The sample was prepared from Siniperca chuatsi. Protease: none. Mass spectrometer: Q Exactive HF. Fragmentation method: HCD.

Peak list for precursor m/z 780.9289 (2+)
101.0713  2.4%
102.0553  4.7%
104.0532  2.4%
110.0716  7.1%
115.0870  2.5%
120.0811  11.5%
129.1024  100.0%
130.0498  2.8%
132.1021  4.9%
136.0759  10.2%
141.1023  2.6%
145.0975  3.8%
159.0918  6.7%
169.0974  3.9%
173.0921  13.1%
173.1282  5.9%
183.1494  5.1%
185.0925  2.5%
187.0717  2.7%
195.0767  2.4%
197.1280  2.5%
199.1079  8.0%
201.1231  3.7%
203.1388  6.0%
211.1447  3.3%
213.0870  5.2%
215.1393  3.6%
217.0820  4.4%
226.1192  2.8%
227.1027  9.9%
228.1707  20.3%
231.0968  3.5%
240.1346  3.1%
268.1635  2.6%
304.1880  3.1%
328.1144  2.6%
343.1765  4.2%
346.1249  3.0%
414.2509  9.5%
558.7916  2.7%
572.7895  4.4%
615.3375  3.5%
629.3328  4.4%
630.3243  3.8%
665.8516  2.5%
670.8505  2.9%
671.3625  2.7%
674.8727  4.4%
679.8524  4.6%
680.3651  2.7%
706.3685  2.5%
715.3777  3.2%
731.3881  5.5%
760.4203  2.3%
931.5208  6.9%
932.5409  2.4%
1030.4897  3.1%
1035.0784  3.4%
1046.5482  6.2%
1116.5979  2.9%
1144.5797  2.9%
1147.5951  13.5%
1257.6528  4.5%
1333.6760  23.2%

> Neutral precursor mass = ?
M = (m/z − 1.00728) × 2 = 1559.843 Da.

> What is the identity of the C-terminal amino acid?
Leucine or isoleucine (L/I).

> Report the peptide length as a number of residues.
Residues: 14.

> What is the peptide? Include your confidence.
1. VKWTDAERSAITAL, good, 90%

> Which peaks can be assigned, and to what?
m/z 102.0553: immonium E
m/z 132.1021: y_1
m/z 159.0918: immonium W
m/z 203.1388: y_2
m/z 211.1447: b_2-NH3
m/z 228.1707: b_2
m/z 304.1880: y_3
m/z 414.2509: b_3
m/z 572.7895: b_10²⁺
m/z 629.3328: b_11²⁺
m/z 630.3243: b_5
m/z 670.8505: b_12-H2O²⁺
m/z 679.8524: b_12²⁺
m/z 706.3685: b_13-H2O²⁺
m/z 715.3777: b_13²⁺
m/z 731.3881: y_13²⁺
m/z 931.5208: y_9
m/z 1046.5482: y_10
m/z 1144.5797: b_10
m/z 1147.5951: y_11
m/z 1257.6528: b_11
m/z 1333.6760: y_12